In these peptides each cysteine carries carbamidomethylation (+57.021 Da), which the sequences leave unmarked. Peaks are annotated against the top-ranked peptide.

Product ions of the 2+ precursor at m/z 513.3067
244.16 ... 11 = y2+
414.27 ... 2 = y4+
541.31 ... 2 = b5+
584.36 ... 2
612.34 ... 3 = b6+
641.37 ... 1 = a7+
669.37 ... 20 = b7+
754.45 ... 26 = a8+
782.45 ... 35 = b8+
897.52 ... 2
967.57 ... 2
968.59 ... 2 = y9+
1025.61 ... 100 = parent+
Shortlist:
#1 GRDLVAGLPK - almost certain
PTMs: none
Matched intensity: 97%
Protein: Cell shape-determining protein MreB (mreB, B2UP08)
Organism: Akkermansia muciniphila
Observed mass: 1024.599 Da
Stretches of unproven order: R2-V5, P9-K10

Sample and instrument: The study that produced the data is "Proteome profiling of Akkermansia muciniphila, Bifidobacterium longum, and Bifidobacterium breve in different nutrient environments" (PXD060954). organism=Akkermansia muciniphila ATCC BAA-835. Sample conditions: strain: ATCC BAA-835; treatment: monoculture; medium: BHI base medium; material: cell pellet; time: 24 h. Proteins were subjected to digestion with trypsin. Analysis was carried out on timsTOF Pro.